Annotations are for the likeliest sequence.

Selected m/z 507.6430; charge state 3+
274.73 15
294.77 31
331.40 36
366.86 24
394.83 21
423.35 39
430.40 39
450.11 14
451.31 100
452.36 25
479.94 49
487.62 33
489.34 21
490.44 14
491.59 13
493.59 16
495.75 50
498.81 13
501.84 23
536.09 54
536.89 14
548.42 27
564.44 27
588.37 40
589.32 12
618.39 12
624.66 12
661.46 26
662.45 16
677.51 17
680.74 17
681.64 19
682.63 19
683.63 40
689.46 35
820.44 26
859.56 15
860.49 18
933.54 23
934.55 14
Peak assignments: 451.31 y1+, 588.37 y2+, 294.77 y2++, 618.39 b3+, 689.46 b4+, 820.44 b5+, 933.54 b6+, 536.09 b7++, 501.84 prec-H2O+++, 589.32 y2+ isotope, 934.55 b6+ isotope
What it could be:
* [TMTpro]-EAIAMLHK[TMTpro] - 75%
* [TMTpro]-LC[Carbamidomethyl]LPANPK[TMTpro] - 20%
The evidence is split between these peptides.

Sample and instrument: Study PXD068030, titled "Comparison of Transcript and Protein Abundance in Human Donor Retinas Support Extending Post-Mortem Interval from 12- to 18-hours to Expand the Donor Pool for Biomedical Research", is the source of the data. Sample source (organism): Homo sapiens. Experimental condition: material: retina (macular punch inferior to fovea); mixed in multiplex: post-mortem interval 12 h and 18 h, 7 donors; fraction: high pH fraction 30% acetonitrile. The protease here was trypsin. Spectra were recorded on Orbitrap Eclipse using CID fragmentation. MS2 resolution: low (0.5 m/z tolerance).